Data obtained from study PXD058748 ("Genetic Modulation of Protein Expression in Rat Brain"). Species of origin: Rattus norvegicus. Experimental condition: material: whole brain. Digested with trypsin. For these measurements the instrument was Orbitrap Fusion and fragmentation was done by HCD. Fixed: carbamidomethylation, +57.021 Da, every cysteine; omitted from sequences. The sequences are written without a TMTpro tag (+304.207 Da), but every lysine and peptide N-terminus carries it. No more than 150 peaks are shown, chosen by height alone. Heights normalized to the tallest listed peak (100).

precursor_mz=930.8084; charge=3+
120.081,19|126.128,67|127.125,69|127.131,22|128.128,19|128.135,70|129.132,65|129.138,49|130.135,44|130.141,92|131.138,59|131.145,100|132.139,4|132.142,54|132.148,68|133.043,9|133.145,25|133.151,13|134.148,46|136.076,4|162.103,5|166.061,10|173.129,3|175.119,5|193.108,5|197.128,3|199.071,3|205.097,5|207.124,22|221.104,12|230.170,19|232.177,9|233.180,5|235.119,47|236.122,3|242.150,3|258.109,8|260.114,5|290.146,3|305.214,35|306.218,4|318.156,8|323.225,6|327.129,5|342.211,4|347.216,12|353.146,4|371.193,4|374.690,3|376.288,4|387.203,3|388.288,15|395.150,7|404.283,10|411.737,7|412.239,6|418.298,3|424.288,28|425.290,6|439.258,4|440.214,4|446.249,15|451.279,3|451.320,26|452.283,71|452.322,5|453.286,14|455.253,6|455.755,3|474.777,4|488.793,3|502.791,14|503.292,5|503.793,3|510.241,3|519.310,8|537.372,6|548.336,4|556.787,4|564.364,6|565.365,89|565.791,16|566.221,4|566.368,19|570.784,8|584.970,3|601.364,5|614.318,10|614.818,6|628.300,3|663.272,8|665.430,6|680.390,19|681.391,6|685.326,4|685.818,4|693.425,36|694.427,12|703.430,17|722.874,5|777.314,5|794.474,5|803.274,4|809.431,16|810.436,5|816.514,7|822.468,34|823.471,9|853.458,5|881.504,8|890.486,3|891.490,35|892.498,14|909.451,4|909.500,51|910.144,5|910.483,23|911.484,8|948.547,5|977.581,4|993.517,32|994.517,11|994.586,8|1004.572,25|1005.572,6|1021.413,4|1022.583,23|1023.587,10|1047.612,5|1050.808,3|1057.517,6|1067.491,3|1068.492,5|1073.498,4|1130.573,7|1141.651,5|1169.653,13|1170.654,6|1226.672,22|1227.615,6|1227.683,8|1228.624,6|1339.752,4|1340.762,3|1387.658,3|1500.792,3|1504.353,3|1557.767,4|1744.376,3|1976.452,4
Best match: FIQESIFGLCPHM[Oxidation]TEDNK (confidence 99%)
Mods: oxidation on M13; Precursor mass error: +0.7 ppm; Matched intensity: 80%; Cleavages seen: 14 of 17; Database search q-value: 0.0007; Species: Rattus norvegicus; Residues the ladder does not order: C10-H12, D16-N17
Fragment matches: y1 (451.320) | y3 (680.390) | y4 (809.431) | y5 (910.483) | y6 (1057.517) | b1 (452.283) | b2 (565.365) | b3 (693.425) | b4 (822.468) | b5 (909.500) | b6 (1022.583) | b7 (1169.653) | b8 (1226.672) | b9 (1339.752) | y2-NH3 (548.336) | y6-CH4SO (993.517) | y7-CH4SO (1130.573) | y9-CH4SO (1387.658) | y11-CH4SO (1557.767) | b5-H2O (891.490) | b6-H2O (1004.572) | a1 (424.288) | a2 (537.372) | a3 (665.430) | a4 (794.474) | a5 (881.504) | a6 (994.586) | a7 (1141.651) | int. FG (205.097) | int. PH-CO (207.124) | int. PH (235.119) | int. IQ (242.150) | int. QE (258.109) | int. IQE (371.193) | int. CPH (395.150) | F immonium (120.081) | C(cam) immonium (133.043) | whole tag (305.214) | tag reporter (126.128) | tag reporter (127.125) | tag reporter (127.131) | tag reporter (128.128) | tag reporter (128.135) | tag reporter (129.132) | tag reporter (129.138) | tag reporter (130.135) | tag reporter (130.141) | tag reporter (131.138) | tag reporter (131.145) | tag reporter (132.139) | tag reporter (132.142) | tag reporter (132.148) | tag reporter (133.145) | tag reporter (133.151) | tag reporter (134.148) | int. PH isotope (236.122) | whole tag isotope (306.218) | a1 isotope (425.290) | y1 isotope (452.322) | b1 isotope (453.286) | b2 isotope (566.368) | y3 isotope (681.391) | b3 isotope (694.427) | y4 isotope (810.436) | b4 isotope (823.471) | b5-H2O isotope (892.498) | y5 isotope (911.484) | y6-CH4SO isotope (994.517) | b6-H2O isotope (1005.572) | b6 isotope (1023.587) | b7 isotope (1170.654) | b8 isotope (1227.683) | b9 isotope (1340.762)